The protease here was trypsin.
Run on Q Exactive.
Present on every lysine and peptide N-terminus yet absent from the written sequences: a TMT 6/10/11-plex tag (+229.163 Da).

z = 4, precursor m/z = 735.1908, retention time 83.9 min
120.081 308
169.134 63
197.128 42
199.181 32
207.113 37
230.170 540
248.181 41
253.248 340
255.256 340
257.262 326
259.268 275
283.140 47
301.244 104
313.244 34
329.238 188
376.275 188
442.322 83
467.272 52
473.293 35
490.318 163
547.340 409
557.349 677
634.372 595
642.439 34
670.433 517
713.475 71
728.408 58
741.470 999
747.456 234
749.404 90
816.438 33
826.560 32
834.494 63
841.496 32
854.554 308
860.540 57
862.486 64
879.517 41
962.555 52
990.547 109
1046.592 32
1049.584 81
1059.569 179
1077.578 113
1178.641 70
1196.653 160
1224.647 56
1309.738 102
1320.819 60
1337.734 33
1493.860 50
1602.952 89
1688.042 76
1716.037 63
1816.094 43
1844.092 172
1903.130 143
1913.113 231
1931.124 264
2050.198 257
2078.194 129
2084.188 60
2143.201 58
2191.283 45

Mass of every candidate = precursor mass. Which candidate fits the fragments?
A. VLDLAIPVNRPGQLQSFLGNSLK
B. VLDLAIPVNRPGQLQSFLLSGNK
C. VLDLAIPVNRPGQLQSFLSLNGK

Option B: VLDLAIPVNRPGQLQSFLLSGNK. Looking at matched b and y ions, we get 17 for A, 20 for B and 18 for C.

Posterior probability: 99%
What each peak is: 120.081 is imm. F, 169.134 is internal-PV-CO, 197.128 is internal-PV, 230.170 is intact tag, 283.140 is internal-PGQ, 301.244 is a1, 329.238 is b1, 376.275 is y1, 442.322 is b2, 467.272 is internal-PVNR, 473.293 is y2-NH3, 490.318 is y2, 547.340 is y3, 557.349 is b3, 634.372 is y4, 642.439 is a4, 670.433 is b4, 713.475 is a5, 741.470 is b5, 747.456 is y5, 826.560 is a6, 854.554 is b6, 860.540 is y6, 1320.819 is b10, 1602.952 is b13, 1688.042 is a14, 1716.037 is b14, 1816.094 is a15, 1844.092 is b15, 1903.130 is a16, 1913.113 is b16-H2O, 1931.124 is b16, 2050.198 is a17, 2078.194 is b17, 2084.188 is y17, 2191.283 is b18